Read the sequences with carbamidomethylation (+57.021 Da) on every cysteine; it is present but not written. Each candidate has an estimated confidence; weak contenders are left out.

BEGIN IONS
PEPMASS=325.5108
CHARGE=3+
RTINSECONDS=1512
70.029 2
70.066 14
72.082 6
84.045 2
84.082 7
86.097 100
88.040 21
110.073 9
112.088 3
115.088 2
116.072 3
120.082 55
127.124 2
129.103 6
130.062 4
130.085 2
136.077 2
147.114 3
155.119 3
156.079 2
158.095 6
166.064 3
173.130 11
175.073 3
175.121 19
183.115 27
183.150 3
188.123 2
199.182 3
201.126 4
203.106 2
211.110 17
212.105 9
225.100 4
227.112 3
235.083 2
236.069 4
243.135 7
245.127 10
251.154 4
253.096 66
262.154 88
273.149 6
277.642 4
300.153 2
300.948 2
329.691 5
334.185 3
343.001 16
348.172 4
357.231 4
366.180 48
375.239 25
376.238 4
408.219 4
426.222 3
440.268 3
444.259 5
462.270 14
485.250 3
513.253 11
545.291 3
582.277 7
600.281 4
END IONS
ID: HIDFSLRS
Match probability: 0.95
Modifications: none
Elemental formula: C43H67N13O13
Calculated mass: 973.4981 Da
Intensity explained: 63%
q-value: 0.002
Protein match: Small ribosomal subunit protein uS4 (RPS9, P46781)
Location: 156-163
Taxon: Homo sapiens
Observed mass: 973.511 Da
Termini: one end was not made by the enzyme
Residues the ladder does not order: H1-I2, R7-S8
Identified fragments:
262.154  y2+
375.239  y3+
188.123  y3++
462.270  y4+
251.154  b2+
366.180  b3+
513.253  b4+
600.281  b5+
88.040  y1-H2O+
245.127  y2-NH3+
357.231  y3-H2O+
444.259  y4-H2O+
348.172  b3-H2O+
582.277  b5-H2O+
173.130  SL-CO internal
183.115  SL-H2O internal
201.126  SL internal
86.097  imm. L/I
110.073  imm. H
112.088  imm. R-NH3
120.082  imm. F

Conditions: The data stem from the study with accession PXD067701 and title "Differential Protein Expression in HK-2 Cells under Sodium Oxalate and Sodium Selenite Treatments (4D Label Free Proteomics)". The material is from Homo sapiens. The protease used was trypsin. Spectra from Q Exactive, fragmentation method HCD.